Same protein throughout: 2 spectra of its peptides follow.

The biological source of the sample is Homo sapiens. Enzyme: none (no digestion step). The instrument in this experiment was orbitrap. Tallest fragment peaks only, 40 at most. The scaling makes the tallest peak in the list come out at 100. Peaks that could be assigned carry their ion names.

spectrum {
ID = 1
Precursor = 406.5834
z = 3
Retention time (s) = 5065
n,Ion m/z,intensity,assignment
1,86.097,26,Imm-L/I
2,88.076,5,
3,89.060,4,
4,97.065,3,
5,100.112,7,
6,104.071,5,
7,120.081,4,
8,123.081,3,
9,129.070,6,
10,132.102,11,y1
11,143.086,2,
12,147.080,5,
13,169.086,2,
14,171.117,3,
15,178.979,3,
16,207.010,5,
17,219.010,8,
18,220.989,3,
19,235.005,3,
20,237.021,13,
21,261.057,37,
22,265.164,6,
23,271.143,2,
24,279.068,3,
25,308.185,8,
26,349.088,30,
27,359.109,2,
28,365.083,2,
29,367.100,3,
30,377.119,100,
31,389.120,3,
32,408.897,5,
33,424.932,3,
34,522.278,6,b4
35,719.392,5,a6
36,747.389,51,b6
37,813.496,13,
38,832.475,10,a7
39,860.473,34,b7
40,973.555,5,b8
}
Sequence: REHVPQLLLL
Reliability: 99%

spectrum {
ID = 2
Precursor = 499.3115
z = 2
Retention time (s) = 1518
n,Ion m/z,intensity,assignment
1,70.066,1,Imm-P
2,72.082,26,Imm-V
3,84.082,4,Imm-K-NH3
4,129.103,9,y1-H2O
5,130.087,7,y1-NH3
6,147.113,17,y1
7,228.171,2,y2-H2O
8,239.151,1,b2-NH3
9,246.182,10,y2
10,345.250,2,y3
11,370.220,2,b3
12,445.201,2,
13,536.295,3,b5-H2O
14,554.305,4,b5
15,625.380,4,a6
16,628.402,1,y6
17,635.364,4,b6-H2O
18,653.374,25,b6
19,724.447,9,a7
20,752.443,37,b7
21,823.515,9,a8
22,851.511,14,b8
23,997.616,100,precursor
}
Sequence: VRNPSVVVK
Reliability: 99%

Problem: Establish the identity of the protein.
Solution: Collagen alpha-3(VI) chain (COL6A3, P12111).